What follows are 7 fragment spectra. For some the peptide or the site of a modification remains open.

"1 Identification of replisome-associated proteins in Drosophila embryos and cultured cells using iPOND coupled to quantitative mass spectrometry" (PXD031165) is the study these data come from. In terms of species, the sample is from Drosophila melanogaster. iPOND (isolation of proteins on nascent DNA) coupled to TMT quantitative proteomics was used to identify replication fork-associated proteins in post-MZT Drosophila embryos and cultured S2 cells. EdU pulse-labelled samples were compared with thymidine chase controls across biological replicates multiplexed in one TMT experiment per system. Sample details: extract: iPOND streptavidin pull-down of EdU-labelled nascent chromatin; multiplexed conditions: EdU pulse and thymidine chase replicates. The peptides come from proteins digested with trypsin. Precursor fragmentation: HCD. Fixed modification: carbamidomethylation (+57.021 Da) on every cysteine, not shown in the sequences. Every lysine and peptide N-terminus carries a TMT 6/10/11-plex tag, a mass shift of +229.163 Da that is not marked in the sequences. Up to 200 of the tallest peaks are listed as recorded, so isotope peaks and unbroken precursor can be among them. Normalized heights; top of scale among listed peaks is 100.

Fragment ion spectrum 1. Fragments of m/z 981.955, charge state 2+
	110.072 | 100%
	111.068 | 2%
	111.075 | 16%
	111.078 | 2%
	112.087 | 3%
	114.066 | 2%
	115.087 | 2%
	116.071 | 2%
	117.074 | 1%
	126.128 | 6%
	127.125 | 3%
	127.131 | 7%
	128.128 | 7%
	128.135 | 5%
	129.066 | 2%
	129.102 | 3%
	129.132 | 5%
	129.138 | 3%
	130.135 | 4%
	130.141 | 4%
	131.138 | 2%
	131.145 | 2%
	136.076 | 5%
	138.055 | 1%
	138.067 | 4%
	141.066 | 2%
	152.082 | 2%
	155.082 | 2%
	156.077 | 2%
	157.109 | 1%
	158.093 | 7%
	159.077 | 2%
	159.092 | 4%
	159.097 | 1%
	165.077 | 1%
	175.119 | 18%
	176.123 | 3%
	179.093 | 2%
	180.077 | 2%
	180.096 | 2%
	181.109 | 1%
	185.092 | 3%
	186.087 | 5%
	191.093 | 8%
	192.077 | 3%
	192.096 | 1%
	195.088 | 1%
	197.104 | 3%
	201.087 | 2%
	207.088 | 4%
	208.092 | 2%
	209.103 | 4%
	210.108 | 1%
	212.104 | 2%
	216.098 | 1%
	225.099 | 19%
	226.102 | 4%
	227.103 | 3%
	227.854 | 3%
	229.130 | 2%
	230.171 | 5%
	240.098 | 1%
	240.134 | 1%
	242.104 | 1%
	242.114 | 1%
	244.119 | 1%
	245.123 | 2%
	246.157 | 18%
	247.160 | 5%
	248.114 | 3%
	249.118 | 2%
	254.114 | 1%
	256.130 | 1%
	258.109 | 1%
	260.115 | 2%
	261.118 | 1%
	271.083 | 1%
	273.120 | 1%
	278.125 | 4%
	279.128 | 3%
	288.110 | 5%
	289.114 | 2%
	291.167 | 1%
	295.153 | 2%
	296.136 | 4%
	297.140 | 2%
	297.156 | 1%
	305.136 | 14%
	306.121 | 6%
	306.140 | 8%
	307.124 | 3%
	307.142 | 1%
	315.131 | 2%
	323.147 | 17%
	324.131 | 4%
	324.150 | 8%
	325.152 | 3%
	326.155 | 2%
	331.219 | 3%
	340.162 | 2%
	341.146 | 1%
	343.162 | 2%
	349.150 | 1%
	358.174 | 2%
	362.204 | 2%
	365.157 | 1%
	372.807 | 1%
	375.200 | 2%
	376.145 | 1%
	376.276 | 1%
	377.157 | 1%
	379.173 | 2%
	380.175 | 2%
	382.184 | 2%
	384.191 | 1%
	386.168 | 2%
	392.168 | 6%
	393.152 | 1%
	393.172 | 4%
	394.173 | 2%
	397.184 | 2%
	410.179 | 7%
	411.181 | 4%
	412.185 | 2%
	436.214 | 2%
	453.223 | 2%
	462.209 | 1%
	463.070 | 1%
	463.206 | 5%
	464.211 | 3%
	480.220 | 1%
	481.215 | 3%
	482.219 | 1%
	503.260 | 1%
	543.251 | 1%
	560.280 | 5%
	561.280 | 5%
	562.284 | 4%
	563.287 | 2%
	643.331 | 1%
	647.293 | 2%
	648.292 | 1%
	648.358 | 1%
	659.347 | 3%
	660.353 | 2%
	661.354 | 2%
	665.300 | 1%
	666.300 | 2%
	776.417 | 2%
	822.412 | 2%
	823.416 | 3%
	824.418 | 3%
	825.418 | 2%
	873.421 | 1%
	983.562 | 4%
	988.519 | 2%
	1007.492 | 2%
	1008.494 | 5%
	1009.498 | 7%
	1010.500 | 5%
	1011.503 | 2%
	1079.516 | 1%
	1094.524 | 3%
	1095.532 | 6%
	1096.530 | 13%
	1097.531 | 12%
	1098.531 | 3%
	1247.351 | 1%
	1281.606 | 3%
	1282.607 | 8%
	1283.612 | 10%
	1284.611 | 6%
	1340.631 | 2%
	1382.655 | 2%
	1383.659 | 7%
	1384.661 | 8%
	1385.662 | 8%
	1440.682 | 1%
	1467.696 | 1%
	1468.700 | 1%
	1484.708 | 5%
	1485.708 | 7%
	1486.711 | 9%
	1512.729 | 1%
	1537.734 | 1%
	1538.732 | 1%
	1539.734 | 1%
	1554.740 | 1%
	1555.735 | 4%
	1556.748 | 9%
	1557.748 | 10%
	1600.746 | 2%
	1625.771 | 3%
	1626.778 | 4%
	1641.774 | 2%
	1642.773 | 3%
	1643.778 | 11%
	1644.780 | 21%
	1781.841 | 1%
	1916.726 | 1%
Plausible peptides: no reliable match

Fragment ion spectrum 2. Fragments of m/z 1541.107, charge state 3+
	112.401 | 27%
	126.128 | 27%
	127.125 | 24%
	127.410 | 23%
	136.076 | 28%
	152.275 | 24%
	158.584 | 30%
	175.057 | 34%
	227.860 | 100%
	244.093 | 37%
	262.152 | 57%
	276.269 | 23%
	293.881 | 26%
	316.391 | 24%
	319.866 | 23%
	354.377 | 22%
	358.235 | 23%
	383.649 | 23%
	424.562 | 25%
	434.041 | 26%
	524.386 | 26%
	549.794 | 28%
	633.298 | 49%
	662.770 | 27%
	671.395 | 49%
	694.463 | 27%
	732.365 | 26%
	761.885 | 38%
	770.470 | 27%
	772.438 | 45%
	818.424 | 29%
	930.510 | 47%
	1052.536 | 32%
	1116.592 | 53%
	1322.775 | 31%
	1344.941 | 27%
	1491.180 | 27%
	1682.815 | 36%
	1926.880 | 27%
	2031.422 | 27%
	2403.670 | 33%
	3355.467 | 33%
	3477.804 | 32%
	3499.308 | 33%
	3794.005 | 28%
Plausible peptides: no confident match

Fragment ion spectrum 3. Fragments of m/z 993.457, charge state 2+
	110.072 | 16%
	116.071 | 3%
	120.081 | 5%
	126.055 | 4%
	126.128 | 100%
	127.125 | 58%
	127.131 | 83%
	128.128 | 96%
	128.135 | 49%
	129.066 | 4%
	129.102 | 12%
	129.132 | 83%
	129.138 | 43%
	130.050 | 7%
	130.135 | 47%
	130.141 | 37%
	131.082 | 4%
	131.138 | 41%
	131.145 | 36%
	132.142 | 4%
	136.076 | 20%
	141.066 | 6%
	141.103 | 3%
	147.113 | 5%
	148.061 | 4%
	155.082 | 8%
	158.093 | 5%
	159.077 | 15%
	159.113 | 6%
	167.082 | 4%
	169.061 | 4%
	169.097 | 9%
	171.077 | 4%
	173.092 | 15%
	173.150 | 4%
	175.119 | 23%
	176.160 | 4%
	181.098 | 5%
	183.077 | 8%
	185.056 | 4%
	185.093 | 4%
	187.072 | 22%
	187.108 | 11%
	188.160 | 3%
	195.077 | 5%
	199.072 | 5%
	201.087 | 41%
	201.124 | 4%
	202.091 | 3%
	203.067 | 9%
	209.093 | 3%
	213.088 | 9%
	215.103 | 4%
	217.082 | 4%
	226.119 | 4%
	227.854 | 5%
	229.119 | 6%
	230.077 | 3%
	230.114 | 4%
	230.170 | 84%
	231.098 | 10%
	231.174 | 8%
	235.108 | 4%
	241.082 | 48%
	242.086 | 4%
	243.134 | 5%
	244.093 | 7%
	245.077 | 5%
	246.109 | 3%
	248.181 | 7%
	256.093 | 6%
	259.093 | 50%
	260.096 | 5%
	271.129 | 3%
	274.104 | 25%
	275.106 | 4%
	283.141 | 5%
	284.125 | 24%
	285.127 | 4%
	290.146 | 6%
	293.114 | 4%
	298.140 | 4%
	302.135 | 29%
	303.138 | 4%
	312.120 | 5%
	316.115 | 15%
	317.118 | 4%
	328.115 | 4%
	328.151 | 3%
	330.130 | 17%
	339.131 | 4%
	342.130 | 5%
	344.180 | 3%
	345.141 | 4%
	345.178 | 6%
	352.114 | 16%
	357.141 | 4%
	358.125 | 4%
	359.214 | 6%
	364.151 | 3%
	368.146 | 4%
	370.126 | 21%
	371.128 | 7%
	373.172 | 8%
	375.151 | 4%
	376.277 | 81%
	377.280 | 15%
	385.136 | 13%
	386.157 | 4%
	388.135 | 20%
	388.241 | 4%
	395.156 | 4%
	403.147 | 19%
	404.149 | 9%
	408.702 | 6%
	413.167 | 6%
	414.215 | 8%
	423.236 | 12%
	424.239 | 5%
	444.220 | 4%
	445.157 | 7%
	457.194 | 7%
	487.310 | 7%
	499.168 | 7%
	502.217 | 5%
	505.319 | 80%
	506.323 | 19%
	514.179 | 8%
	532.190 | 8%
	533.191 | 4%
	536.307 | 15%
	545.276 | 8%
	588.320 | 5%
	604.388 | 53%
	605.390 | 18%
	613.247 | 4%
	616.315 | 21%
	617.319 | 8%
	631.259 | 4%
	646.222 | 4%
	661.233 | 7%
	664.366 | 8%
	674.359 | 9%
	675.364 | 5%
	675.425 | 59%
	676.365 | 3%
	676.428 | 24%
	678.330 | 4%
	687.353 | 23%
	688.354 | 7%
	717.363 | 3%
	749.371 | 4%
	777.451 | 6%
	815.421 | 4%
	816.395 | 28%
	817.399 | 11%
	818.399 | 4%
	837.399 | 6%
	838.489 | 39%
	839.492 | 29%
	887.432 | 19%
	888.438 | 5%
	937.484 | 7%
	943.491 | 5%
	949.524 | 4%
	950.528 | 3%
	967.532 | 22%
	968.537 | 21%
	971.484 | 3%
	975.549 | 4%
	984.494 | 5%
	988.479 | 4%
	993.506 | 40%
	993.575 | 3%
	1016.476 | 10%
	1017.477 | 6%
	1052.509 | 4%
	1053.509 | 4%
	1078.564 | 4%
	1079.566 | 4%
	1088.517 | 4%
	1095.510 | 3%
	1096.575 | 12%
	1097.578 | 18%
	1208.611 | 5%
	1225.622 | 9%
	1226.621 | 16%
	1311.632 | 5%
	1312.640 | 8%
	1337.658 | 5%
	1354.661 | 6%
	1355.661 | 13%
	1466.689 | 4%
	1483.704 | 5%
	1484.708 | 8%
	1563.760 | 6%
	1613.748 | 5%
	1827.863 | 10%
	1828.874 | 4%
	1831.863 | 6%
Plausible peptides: unassigned

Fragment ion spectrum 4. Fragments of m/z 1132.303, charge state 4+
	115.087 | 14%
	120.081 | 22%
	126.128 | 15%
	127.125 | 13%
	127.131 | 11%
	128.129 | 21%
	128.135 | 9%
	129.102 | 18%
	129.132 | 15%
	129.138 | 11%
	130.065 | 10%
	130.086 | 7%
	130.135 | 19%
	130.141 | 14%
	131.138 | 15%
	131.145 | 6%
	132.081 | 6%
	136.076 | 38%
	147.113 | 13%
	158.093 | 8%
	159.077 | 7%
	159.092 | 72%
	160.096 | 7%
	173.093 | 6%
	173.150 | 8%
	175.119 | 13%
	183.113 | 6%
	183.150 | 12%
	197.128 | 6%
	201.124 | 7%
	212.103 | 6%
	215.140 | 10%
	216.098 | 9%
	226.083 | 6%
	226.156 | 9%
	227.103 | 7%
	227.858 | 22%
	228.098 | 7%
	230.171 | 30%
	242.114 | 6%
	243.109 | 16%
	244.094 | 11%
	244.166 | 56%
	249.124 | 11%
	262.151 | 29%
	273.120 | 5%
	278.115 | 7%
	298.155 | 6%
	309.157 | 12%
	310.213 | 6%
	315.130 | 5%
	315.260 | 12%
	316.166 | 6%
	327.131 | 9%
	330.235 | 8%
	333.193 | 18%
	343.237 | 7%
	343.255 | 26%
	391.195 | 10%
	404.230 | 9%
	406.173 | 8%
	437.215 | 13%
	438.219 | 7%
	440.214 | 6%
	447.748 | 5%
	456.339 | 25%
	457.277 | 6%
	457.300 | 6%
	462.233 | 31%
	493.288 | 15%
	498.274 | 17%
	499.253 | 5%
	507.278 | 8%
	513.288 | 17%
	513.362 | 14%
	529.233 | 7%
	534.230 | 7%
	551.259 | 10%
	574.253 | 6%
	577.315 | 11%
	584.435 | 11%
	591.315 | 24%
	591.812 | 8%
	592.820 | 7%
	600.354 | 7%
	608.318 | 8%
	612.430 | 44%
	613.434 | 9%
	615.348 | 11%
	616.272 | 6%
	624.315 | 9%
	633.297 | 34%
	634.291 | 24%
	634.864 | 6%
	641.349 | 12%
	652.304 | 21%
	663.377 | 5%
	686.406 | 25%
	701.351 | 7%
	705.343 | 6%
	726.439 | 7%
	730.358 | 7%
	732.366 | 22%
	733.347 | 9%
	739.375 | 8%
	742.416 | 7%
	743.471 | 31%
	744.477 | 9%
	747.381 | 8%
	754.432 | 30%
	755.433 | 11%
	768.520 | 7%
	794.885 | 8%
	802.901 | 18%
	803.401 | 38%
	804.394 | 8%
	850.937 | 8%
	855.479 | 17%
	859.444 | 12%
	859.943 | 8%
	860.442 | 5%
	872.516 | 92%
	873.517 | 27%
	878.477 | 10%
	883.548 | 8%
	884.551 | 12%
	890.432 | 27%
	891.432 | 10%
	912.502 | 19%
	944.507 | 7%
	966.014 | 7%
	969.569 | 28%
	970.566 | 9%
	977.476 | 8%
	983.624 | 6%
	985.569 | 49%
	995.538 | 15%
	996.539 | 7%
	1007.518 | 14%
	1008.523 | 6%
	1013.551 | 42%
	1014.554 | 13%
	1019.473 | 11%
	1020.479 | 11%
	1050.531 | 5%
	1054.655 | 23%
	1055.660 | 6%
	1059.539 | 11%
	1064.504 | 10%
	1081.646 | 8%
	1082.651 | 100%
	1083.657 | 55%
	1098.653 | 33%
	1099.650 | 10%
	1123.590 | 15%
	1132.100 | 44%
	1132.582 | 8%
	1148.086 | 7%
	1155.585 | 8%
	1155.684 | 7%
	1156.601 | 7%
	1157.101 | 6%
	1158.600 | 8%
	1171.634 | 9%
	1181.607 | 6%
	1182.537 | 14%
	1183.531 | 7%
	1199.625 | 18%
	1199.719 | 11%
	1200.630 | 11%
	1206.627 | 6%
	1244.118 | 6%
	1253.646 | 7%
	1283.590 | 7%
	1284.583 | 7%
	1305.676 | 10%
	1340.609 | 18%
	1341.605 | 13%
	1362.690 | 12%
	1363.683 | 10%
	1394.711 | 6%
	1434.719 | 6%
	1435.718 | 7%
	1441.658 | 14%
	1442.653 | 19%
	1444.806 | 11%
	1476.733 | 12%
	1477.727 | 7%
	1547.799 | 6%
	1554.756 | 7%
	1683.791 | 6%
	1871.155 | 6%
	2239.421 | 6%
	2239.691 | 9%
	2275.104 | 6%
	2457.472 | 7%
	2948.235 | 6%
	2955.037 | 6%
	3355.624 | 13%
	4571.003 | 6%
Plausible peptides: unassigned

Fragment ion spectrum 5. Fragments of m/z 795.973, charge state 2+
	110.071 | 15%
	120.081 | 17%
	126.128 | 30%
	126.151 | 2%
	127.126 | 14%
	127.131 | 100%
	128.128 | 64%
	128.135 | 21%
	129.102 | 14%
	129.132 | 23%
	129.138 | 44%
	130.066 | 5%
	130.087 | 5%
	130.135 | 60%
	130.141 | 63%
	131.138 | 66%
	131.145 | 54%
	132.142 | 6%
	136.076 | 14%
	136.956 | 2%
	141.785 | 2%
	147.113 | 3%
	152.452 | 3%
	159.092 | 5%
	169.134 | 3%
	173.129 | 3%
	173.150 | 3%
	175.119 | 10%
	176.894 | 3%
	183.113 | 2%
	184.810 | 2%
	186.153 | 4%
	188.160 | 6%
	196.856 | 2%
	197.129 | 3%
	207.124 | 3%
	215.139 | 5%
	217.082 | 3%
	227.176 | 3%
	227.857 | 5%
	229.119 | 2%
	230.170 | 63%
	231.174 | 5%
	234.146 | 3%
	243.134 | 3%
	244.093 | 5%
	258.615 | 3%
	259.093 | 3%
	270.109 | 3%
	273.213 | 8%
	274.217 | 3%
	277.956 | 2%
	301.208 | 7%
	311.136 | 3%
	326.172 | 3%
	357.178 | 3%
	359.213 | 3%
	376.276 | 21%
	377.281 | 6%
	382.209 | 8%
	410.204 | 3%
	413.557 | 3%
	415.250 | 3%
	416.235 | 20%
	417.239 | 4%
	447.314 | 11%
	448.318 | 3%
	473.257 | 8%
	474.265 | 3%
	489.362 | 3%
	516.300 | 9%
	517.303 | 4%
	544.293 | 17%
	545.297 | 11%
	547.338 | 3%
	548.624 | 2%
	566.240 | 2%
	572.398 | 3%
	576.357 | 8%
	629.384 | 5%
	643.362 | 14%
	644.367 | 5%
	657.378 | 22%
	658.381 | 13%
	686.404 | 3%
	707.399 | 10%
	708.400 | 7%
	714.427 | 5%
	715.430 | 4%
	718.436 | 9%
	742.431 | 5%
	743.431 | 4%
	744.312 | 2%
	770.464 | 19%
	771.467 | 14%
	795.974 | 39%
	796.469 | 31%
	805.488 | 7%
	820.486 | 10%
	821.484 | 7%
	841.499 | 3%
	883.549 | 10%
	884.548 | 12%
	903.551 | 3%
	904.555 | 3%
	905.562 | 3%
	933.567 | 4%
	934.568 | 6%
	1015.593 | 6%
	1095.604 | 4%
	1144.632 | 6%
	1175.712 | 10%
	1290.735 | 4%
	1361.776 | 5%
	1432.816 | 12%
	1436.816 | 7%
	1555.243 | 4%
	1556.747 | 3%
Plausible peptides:
1. ADGALLLMEAK picked at isotope +1 | 90%
Modifications: only the fixed ones
Intensity explained: 69%
Interpreted peaks:
- 127.131: reporter
- 131.138: reporter
- 128.128: reporter
- 130.141: reporter
- 230.170: whole tag
- 130.135: reporter
- 131.145: reporter
- 129.138: reporter
- 126.128: reporter
- 129.132: reporter
- 657.378: b5
- 128.135: reporter
- 376.276: y1
- 416.235: b2
- 770.464: b6
- 544.293: b4
- 127.126: reporter
- 771.467: b6 iso1
- 658.381: b5 iso1
- 884.548: b7 iso1
- 545.297: b4 iso1
- 447.314: y2
- 820.486: y5
- 707.399: y4
- 883.549: b7
- 516.300: a4
- 576.357: y3
- 473.257: b3
- 273.213: a1
- 821.484: y5 iso1
- 708.400: y4 iso1
- 301.208: b1
- 934.568: y6 iso1
- 377.281: y1 iso1
- 132.142: reporter iso1
- 244.093: DGA internal
- 629.384: a5
- 231.174: whole tag iso1
- 517.303: a4 iso1
- 417.239: b2 iso1
- 933.567: y6
- 357.178: DGAL internal
- 448.318: y2 iso1
- 274.217: a1 iso1
- 474.265: b3 iso1

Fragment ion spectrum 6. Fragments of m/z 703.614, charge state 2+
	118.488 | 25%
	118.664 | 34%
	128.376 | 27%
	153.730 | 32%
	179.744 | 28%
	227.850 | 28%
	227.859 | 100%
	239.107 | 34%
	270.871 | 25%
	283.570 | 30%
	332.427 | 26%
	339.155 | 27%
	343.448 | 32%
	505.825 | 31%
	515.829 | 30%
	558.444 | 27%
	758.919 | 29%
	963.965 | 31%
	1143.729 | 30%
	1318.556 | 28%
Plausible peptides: not identified

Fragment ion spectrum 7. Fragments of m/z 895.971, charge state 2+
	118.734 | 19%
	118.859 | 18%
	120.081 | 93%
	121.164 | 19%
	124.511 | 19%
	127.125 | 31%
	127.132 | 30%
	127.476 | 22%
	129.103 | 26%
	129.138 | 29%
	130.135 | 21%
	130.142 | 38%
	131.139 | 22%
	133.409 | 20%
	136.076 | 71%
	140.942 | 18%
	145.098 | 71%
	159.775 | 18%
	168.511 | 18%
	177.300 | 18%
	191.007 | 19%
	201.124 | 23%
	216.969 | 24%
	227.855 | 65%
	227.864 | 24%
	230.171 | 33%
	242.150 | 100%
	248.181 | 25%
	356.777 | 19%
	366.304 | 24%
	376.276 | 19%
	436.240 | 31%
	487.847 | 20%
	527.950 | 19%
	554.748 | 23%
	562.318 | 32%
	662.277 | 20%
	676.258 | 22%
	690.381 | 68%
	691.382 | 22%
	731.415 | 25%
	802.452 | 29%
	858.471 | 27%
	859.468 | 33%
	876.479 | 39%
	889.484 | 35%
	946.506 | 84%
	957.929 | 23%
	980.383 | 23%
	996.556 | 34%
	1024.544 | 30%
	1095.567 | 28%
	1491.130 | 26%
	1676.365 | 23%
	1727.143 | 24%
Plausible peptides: none found